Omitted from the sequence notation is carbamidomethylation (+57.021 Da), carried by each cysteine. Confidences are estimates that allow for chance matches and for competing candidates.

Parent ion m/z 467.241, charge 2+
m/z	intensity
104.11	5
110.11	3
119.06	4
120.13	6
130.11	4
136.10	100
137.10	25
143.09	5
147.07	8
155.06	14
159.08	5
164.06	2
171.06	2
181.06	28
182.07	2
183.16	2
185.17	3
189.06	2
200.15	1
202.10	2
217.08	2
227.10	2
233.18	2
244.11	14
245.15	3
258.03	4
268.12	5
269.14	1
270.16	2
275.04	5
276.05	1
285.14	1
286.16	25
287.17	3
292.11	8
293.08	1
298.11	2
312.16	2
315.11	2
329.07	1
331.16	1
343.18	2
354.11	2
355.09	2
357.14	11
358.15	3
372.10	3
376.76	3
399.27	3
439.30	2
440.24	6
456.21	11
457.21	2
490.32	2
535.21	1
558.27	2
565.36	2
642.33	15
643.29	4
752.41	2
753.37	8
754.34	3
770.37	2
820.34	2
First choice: YQWGIMK[Label:13C(6)15N(2)] (0.99)
Modifications: a heavy SILAC label on K7; Elemental formula: C38[13C]6H64N8[15N]2O10S; Intensity explained: 30%; Bonds covered: 6 of 6; Protein match: Leucine--tRNA ligase, cytoplasmic (LARS1, Q9P2J5); Species: Homo sapiens; Observed mass: 932.467 Da; Order not fixed by the main ion series: none
Peak annotations: 104.11 [immonium M], 155.06 [y1], 159.08 [immonium W], 268.12 [y2-H2O], 275.04 [b2-NH3], 286.16 [y2], 292.11 [b2], 399.27 [y3], 456.21 [y4], 457.21 [y4 iso1], 535.21 [b4], 642.33 [y5], 643.29 [y5 iso1], 752.41 [y6-H2O], 753.37 [y6-NH3], 754.34 [y6-NH3 iso1], 770.37 [y6]

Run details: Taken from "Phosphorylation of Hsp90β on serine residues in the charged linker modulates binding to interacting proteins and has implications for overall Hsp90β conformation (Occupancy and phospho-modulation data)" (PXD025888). Organism(s): Homo sapiens. Instrument = Orbitrap Fusion. Fragment masses are of low resolution, good to about 0.5 m/z.